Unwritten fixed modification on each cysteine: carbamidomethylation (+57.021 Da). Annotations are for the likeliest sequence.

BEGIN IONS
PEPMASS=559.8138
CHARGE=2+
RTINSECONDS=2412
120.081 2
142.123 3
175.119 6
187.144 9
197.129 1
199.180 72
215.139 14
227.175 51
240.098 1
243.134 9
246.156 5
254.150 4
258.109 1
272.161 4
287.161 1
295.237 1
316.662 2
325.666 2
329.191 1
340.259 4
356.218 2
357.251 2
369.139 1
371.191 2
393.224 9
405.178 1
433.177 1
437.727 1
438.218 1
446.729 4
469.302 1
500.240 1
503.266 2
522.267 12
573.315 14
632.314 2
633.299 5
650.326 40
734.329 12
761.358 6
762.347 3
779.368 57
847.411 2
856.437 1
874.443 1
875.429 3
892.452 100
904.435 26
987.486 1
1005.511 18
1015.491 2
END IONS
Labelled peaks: 175.12 = y1, 246.16 = y2, 393.22 = y3, 522.27 = y4, 650.33 = y5, 325.67 = y5++, 779.37 = y6, 892.45 = y7, 446.73 = y7++, 227.18 = b2, 340.26 = b3, 469.30 = b4, 632.31 = y5-H2O, 633.30 = y5-NH3, 316.66 = y5-H2O++, 761.36 = y6-H2O, 762.35 = y6-NH3, 874.44 = y7-H2O, 875.43 = y7-NH3, 437.73 = y7-H2O++, 438.22 = y7-NH3++, 856.44 = b7-NH3, 199.18 = a2, 215.14 = internal LE-CO, 240.10 = internal EQ-H2O, 243.13 = internal LE, 258.11 = internal EQ, 356.22 = internal LLE, 371.19 = internal LEQ, 405.18 = internal QEF, 120.08 = immonium F
Best match: LLLEQEFAR
P(correct): 99%
Calculated monoisotopic mass: 1117.6132 Da; Precursor error: -0.1 ppm; Share of listed intensity explained: 80%; Measured neutral mass: 1117.613 Da; Residues the ladder does not order: none

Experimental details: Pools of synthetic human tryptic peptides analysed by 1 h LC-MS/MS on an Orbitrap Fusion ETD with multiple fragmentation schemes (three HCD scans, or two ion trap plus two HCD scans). Experimental condition: run type: standard. Spectra were acquired by HCD fragmentation. Origin: chemical peptide synthesis.